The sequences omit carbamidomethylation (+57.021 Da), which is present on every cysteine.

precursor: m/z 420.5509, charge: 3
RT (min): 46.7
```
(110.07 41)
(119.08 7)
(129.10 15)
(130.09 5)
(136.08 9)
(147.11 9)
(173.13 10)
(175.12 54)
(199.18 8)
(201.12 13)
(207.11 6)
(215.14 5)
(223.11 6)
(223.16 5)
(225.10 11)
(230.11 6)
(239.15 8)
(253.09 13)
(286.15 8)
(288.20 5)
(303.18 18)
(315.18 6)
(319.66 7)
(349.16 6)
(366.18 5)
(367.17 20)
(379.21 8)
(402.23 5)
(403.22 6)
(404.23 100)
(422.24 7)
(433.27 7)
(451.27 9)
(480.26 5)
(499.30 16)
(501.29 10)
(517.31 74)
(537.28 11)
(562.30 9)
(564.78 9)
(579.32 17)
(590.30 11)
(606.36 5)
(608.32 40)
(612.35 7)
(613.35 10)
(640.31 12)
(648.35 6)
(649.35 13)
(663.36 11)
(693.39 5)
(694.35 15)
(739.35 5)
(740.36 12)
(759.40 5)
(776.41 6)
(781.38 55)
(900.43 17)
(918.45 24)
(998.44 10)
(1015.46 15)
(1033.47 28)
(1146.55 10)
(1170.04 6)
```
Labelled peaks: y1 +R at 175.12 | y2 +I at 288.20 | y3 +Y at 451.27 | y4 +Q at 579.32 | y5 +D at 694.35 | y6 +S at 781.38 | y7 +H at 918.45 | y8 +D at 1033.47 | y9 +L at 1146.55 | y4-NH3 at 562.30 | y7-H2O at 900.43 | y8-H2O at 1015.46 | y9-H2O++ at 564.78 | a2 at 199.18 | int. LDH at 366.18 | H immonium at 110.07 | Y immonium at 136.08
Assignment: LLDHSDQYIR (99%)
Mods: none | Chemical formula: C55H86N16O18 | Theoretical neutral mass: 1258.6306 Da | Precursor error: +0.2 ppm | Bond coverage: 9 of 9

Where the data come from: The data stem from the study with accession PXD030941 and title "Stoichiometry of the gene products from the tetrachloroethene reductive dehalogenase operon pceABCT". Cell-free extracts and soluble and membrane fractions from cultures grown on H2 with tetrachloroethene were analysed by discovery shotgun proteomics. These runs guided peptide selection for a targeted, heavy-peptide quantification. Enzyme: trypsin. The mass spectrometer was Orbitrap Exploris 480.